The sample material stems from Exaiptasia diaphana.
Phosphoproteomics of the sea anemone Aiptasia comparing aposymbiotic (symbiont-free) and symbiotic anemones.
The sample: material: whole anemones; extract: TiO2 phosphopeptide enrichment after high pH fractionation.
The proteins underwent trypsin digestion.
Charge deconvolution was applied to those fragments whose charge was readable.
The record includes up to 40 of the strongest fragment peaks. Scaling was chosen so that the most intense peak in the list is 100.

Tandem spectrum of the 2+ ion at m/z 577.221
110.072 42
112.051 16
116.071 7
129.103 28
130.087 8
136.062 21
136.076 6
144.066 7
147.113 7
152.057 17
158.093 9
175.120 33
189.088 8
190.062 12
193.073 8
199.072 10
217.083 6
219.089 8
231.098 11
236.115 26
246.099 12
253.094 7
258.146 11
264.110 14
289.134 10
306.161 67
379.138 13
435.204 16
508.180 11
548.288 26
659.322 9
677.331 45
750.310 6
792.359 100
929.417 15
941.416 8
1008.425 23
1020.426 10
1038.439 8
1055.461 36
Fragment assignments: y1 = 175.120; y2 = 306.161; y3 = 435.204; y4 = 548.288; y5 = 677.331; y6 = 792.359; y7 = 929.417; y1-NH3 = 158.093; y2-NH3 = 289.134; y5-H2O = 659.322; b3-H3PO4 = 264.110; b4-H3PO4 = 379.138; b5-H3PO4 = 508.180; b7-H3PO4 = 750.310; int. HD = 253.094; imm. H = 110.072
First choice: GS[+79.9663]HDEIEMR
Conf.: confident, 99%
Modifications: phosphorylation on S2; Formula: C42H69N14O20PS; Share of listed intensity explained: 57%; Bonds covered: 7 of 8; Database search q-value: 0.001; Protein match: PLAT domain-containing protein (A0A913YSR0); Protein positions: 1824-1832; Organism: Exaiptasia diaphana; Measured neutral mass: 1152.427 Da; Order not shown by the fragments: G1-S2